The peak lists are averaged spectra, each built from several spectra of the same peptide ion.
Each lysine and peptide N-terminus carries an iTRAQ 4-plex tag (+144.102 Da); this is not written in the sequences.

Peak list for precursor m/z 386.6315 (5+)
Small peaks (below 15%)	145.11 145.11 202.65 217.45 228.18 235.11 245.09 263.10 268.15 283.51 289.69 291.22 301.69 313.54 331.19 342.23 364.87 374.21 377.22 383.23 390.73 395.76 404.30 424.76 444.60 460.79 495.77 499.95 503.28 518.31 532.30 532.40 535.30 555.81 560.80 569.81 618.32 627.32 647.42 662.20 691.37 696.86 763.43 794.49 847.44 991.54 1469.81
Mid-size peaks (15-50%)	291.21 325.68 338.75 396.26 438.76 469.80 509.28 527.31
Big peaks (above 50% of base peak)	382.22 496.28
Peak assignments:
- 291.21: y1
- 404.30: y2
- 202.65: y2^2
- 338.75: y3^2
- 396.26: y4^2
- 469.80: y5^2
- 313.54: y5^3
- 527.31: y6^2
- 325.68: b4^2
- 217.45: b4^3
- 763.43: b5
- 382.22: b5^2
- 438.76: b6^2
- 991.54: b7
- 496.28: b7^2
- 331.19: b7^3
- 569.81: b8^2
- 627.32: b9^2
- 509.28: b10^3
- 460.79: y5-H2O^2
- 560.80: b8-H2O^2
- 618.32: b9-H2O^2
- 235.11: internal-DF-CO
- 263.10: internal-DF
- 535.30: internal-FDK
- 145.11: cleaved tag
Peptide call: HRPDLIDFDKLK
Posterior probability: 99%
Formula: C80[13C]9H145N22[15N]3O22; Monoisotopic mass: 1928.1209 Da; Share of listed intensity explained: 81%; Bond coverage: 8 of 11; Stretches of unproven order: H1-D4

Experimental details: The sample was prepared from Plasmodium falciparum. Tandem mass spectra were obtained by HCD.